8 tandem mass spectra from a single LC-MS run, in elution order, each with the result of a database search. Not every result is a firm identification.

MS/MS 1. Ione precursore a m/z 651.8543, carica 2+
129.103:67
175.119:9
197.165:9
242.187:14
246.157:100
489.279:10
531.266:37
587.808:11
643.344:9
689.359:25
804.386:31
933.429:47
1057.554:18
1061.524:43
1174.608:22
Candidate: KLKEDAEKDAR
Certainty: near certain
Peak labels:
175.119 y1
242.187 b2
246.157 y2
489.279 y4
531.266 y9++
587.808 y10++
643.344 parent-NH3++
689.359 y6
804.386 y7
933.429 y8
1057.554 b9
1061.524 y9
1174.608 y10

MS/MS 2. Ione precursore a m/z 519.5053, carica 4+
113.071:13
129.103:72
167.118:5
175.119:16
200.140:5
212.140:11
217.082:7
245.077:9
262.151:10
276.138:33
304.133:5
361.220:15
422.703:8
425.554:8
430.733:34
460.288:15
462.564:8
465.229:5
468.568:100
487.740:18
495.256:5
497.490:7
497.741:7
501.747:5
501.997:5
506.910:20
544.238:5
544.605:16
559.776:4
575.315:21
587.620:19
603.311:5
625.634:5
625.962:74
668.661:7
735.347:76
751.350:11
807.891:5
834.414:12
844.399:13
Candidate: AKDELN[Deamidated]EREETREEAVR
Certainty: near certain
Peak labels:
175.119 y1
200.140 b2
217.082 internal DE-CO
245.077 internal DE
425.554 y10+++
430.733 y7++
468.568 y11+++
495.256 y8++
501.747 y16++++
501.997 y16++++ 13C
506.910 y12+++
544.238 internal EREE
544.605 y13+++
559.776 y9++
587.620 y14+++
603.311 y5
625.962 y15+++
668.661 y16+++
751.350 y12-NH3++
807.891 y13-NH3++

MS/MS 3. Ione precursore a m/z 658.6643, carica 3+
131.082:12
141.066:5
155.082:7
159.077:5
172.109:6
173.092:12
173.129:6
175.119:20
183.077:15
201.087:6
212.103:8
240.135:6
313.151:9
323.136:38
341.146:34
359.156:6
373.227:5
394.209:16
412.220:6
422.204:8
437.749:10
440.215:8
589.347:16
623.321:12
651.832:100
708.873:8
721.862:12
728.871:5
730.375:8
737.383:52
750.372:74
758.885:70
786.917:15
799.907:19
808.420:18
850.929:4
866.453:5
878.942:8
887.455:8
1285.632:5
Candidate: EAGTVGR[Deamidated]GGGQEERPFVAR
Certainty: near certain
Peak labels:
131.082 internal GT-CO
141.066 internal GT-H2O
159.077 internal GT
173.092 a2
175.119 y1
183.077 b2-H2O
201.087 b2
341.146 b4-H2O
359.156 b4
373.227 y6++
422.204 b10++
437.749 y7++
440.215 b5-H2O
589.347 y5
623.321 y11++
651.832 y12++
721.862 y13-NH3++
730.375 y13++
750.372 y14-NH3++
758.885 y14++
799.907 y15-NH3++
808.420 y15++
878.942 y17-NH3++
887.455 y17++
1285.632 y12-NH3

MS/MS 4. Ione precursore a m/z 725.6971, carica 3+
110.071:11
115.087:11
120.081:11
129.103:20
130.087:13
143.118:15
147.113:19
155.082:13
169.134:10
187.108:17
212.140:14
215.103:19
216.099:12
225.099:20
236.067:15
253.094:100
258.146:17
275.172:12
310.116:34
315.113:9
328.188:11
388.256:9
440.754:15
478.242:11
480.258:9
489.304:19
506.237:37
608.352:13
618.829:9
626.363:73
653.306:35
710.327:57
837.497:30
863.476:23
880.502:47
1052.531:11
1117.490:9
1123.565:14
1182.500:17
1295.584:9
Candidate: DHGPVFGPC[Carbamidomethyl]SQLPR[Deamidated]HTLQK
Certainty: near certain
Peak labels:
110.071 imm H
120.081 imm F
129.103 y1-H2O
130.087 y1-NH3
147.113 y1
155.082 internal GP
216.099 internal SQ
225.099 a2
253.094 b2
258.146 y2-NH3
275.172 y2
310.116 b3
315.113 internal GPC[Carbamidomethyl]
388.256 y3
440.754 y7++
478.242 a5
480.258 internal HTLQ
489.304 y4
506.237 b5
608.352 y5-H2O
626.363 y5
653.306 b6
710.327 b7
863.476 y7-NH3
880.502 y7
1182.500 b11
1295.584 b12

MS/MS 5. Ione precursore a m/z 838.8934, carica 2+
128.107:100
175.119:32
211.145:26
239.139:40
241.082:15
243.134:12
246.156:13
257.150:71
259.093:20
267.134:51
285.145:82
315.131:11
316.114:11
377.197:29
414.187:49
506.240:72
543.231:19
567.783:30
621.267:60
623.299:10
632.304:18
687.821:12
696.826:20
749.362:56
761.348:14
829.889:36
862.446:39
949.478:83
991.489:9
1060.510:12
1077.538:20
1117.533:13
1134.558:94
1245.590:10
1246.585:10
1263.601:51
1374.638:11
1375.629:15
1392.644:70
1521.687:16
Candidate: [Acetyl]-LEEEGQSLKDEMAR
Certainty: near certain
Peak labels:
128.107 a1
175.119 y1
241.082 internal EE-H2O
246.156 y2
257.150 a2
259.093 internal EE
267.134 b2-H2O
285.145 b2
315.131 internal EGQ
316.114 internal EEG
377.197 y3
414.187 b3
506.240 y4
543.231 b4
567.783 y10++
621.267 y5
623.299 y11-H2O++
632.304 y11++
687.821 y12-H2O++
696.826 y12++
749.362 y6
761.348 y13++
829.889 parent-H2O++
862.446 y7
949.478 y8
1060.510 y9-NH3
1077.538 y9
1117.533 y10-NH3
1134.558 y10
1245.590 y11-H2O
1246.585 y11-NH3
1263.601 y11
1374.638 y12-H2O
1375.629 y12-NH3
1392.644 y12
1521.687 y13

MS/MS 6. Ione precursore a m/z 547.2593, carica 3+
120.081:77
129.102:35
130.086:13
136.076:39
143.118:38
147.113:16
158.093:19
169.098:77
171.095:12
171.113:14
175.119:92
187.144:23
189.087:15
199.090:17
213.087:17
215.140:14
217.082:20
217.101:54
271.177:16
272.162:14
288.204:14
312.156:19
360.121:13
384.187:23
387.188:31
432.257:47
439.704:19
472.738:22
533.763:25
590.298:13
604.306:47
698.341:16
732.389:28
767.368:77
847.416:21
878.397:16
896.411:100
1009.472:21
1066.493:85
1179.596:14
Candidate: [Acetyl]-AMDTLGIEYGDKER
Certainty: near certain
Peak labels:
136.076 imm Y
143.118 internal LG-CO
158.093 y1-NH3
171.113 internal LG
175.119 y1
187.144 internal TL-CO
189.087 internal DT-CO
215.140 internal TL
217.082 internal DT
217.101 a2
272.162 internal TLG
360.121 b3
384.187 y6++
387.188 internal DTLG
432.257 y3
439.704 y7-H2O++
533.763 y9++
590.298 y10++
604.306 y5
698.341 y12++
767.368 y6
878.397 y7-H2O
896.411 y7
1179.596 y10

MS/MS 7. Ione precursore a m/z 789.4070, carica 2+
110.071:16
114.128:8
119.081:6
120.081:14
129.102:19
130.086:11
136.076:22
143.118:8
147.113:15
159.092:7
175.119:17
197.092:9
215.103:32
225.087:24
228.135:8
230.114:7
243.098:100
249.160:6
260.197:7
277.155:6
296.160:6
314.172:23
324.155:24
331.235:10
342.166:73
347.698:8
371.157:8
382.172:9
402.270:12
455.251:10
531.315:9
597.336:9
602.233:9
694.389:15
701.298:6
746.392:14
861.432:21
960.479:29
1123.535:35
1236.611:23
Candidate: [Acetyl]-EAVLYVDSQEAALK
Certainty: near certain
Peak labels:
129.102 y1-H2O
130.086 y1-NH3
136.076 imm Y
147.113 y1
215.103 a2
225.087 b2-H2O
243.098 b2
249.160 internal LY-CO
260.197 y2
277.155 internal LY
314.172 a3
324.155 b3-H2O
331.235 y3
342.166 b3
402.270 y4
455.251 b4
531.315 y5
861.432 y8

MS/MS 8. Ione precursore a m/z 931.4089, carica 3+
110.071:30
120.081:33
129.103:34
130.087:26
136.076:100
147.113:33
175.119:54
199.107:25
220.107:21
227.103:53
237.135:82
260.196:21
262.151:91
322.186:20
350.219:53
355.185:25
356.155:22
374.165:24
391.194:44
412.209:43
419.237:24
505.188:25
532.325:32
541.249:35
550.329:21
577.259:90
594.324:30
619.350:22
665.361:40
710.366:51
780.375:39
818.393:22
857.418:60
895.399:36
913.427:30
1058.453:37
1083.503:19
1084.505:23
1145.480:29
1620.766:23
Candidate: VHLSIC[Carbamidomethyl]FPEYDGN[Deamidated]NSYDDAGNYIK
Certainty: toss-up
Other candidates: VHLSIC[Carbamidomethyl]FPEYDGNN[Deamidated]SYDDAGNYIK (toss-up)
Peak labels, assuming the first:
110.071 imm H
120.081 imm F
129.103 y1-H2O
130.087 y1-NH3
136.076 imm Y
147.113 y1
199.107 internal PE-CO
227.103 internal PE
237.135 b2
260.196 y2
350.219 b3
419.237 b4-H2O
532.325 b5-H2O
550.329 b5
594.324 y5
665.361 y6
710.366 b6

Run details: The sample is from Homo sapiens. Experimental condition: clinical group: histologically normal; time: adult; material: retina; extract: SDS-PAGE gel protein fractionation; method: gel fractionation, LTQ Orbitrap Elite; fraction: 16. Proteolysis was carried out with trypsin. Peptide fragmentation: HCD.